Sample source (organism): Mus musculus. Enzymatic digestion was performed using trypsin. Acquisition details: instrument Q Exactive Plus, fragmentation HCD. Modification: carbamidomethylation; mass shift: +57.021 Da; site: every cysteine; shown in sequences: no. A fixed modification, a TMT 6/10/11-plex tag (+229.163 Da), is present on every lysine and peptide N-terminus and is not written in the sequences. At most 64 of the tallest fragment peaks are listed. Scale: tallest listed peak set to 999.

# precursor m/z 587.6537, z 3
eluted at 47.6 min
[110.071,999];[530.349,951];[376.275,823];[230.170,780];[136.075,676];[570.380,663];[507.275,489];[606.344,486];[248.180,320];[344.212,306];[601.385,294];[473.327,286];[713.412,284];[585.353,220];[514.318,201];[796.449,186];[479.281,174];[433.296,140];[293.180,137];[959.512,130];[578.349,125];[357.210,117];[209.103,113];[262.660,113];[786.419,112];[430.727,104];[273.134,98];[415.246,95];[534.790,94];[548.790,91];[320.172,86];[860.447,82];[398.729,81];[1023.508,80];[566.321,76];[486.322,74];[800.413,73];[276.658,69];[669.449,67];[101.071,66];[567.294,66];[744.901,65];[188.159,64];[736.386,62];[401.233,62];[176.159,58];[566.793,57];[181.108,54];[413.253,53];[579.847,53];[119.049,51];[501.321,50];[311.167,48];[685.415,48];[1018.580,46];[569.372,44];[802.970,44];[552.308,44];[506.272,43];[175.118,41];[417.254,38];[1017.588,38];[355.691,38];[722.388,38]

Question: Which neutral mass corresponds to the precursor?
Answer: Take the m/z, subtract 1.00728, multiply what remains by 3, and you get 1759.939 Da.

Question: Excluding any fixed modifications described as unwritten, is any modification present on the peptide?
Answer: The answer is yes: oxidation on M6.

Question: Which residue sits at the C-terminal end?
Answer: K = lysine.

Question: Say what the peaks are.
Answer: immonium H = 110.071, y3 = 530.349, y1 = 376.275, intact tag = 230.170, immonium Y = 136.075, y4 = 601.385, b5 = 713.412, b4 = 585.353, b3 = 514.318, b6-CH4SO = 796.449, y2 = 433.296, b7-CH4SO = 959.512, internal-HA = 209.103, b6 = 860.447, b7 = 1023.508, parent-CH4SO+++ = 566.321, a3 = 486.322, immonium Q = 101.071, b2 = 401.233, internal-HA-CO = 181.108, a5 = 685.415

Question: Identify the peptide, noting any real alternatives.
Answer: GNIAQM[+15.9949]YHAPGK 0.99